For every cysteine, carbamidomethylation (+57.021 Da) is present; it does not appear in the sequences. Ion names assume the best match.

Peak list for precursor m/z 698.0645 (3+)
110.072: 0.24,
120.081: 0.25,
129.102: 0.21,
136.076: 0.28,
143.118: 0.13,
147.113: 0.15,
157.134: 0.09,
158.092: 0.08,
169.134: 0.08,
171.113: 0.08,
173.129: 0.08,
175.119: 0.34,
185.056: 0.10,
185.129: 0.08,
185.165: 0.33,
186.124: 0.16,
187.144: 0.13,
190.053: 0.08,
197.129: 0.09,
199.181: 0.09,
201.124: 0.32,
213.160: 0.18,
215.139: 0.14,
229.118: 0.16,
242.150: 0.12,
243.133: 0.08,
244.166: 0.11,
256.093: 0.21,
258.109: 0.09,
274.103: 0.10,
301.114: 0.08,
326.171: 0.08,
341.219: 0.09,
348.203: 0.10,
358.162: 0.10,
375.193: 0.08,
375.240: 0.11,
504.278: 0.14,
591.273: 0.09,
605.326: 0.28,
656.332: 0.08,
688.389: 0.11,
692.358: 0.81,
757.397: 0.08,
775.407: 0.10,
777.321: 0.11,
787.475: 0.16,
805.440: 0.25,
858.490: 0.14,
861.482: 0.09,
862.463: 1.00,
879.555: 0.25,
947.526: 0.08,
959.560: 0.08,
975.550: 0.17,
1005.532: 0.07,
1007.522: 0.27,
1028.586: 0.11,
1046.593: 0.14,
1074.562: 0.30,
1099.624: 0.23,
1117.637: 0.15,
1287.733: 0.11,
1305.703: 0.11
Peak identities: 862.463 y8, 692.358 y6, 175.119 y1, 185.165 a2, 201.124 int(VT), 605.326 y5, 805.440 y7, 110.072 imm H, 1099.624 b11-H2O, 213.160 b2, 975.550 y9, 1117.637 b11, 504.278 y4, 1046.593 b10, 143.118 int(LG-CO), 242.150 int(LQ), 1305.703 y13, 1028.586 b10-H2O, 1287.733 b13, 348.203 int(PLH), 157.134 int(AL-CO), 341.219 b3, 185.129 int(AL), 158.092 y1-NH3, 173.129 int(VT-CO), 171.113 int(LG), 959.560 b9
Proposed peptide: VLQPLHVTASALGLSTETVR 99%
PTMs: none
Precursor error: +1.4 ppm
Explained intensity: 54%
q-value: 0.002
Stretches of unproven order: V1-L2, P4-V7, T8-A9, E17-V19

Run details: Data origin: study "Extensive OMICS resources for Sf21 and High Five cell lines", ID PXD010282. The study covers Spodoptera frugiperda and Trichoplusia ni. Recorded for this sample: strain: Sf21; material: cells; extract: tryptic peptides, high pH reversed-phase prefractionated; method: MaxQuant Andromeda peak list, HCD FTMS. The peptides come from proteins digested with trypsin. Peaks come from MaxQuant's processed lists, in which most multiply charged fragments are given as 1+.